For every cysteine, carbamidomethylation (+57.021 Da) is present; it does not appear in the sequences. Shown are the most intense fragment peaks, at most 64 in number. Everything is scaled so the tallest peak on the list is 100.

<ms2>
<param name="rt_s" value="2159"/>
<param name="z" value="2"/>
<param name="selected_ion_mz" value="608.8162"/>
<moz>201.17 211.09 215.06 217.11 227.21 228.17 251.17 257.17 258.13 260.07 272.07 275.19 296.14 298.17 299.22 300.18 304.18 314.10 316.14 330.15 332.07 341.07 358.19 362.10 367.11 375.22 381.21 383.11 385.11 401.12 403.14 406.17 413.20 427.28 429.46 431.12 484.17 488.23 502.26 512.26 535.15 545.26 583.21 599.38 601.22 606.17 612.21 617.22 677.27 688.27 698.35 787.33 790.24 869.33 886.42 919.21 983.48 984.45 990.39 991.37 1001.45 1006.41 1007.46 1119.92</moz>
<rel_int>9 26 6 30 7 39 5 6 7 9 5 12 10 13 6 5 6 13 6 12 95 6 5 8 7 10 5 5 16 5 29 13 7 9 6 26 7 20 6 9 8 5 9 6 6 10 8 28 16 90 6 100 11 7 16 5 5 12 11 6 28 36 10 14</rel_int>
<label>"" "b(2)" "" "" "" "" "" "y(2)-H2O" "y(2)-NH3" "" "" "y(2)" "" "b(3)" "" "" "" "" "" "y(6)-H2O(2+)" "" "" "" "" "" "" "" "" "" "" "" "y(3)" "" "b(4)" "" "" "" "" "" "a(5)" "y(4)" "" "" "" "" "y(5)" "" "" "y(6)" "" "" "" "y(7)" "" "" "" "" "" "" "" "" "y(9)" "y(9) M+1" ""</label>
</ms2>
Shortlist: {"PLSELAAEMQK": "99%"}
Modifications: none | Chemical formula: C52H89N13O18S | Monoisotopic mass: 1215.6169 Da | Precursor mass error: +0.8 ppm | Intensity explained: 20% | Bond coverage: 8 of 10 | Measured neutral mass: 1215.618 Da

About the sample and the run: Sample: Bacillus subtilis subsp. subtilis NCIB 3610 = ATCC 6051 = DSM 10. Experimental condition: strain: NCIB 3610; material: pellicle biofilm cells; time: 28 h. Digestion enzyme: trypsin. Fragmentation by HCD. Fragments were measured at unit resolution, so match them within 0.5 m/z.